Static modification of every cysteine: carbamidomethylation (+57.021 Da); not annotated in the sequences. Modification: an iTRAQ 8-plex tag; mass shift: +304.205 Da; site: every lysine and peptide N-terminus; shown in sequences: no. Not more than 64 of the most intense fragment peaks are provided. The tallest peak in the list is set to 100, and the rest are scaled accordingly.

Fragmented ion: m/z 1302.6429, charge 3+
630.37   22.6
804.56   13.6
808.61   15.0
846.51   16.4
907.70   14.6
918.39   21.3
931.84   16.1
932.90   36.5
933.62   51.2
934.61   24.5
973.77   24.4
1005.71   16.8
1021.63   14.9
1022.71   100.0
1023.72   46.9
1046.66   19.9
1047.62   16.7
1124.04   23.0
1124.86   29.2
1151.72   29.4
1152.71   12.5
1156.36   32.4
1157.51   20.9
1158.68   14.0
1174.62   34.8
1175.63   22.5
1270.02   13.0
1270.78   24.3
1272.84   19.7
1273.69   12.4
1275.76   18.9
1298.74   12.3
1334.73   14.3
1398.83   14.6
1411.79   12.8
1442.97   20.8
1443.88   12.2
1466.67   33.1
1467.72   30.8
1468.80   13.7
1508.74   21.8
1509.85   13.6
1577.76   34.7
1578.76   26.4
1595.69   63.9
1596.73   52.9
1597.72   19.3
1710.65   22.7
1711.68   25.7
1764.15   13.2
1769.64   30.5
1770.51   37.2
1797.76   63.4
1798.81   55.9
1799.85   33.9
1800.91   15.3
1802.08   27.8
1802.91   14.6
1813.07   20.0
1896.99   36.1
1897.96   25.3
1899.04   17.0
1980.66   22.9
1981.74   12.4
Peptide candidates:
1. AKVDEFPLCGHM[+15.9949]VSDEYEQLSSEALEAAR	confident
Chemical formula: C154[13C]14H265N43[15N]2O57S2; Calculated mass: 3904.9073 Da; Share of listed intensity explained: 56%; Cleavages seen: 16 of 28; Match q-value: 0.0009
Annotated peaks:
630.37	y6
808.61	b2
846.51	y8
907.70	b3
933.62	y9
934.61	y9 isotope
1005.71	b12++ or b4-NH3
1022.71	b4 or y18++
1046.66	y10
1047.62	y10 isotope
1151.72	b5
1152.71	b5 isotope
1156.36	b15++
1174.62	y11
1175.63	y11 isotope
1270.78	a6
1298.74	b6
1442.97	y25++
1466.67	y13
1467.72	y13 isotope
1508.74	b8
1509.85	b8 isotope
1595.69	y14
1596.73	y14 isotope
1710.65	y15
1711.68	y15 isotope
1797.76	y16
1798.81	y16 isotope
1896.99	y17
1897.96	y17 isotope

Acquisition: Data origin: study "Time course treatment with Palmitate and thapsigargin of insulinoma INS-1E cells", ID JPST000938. Sample origin: Rattus rattus. Experimental condition: material: INS-1E insulinoma cells; strain: INS-1E. Protein digestion was performed with trypsin. Fragmentation was carried out by CID, with LTQ Orbitrap Velos as the instrument. Fragment tolerance: 0.5 m/z.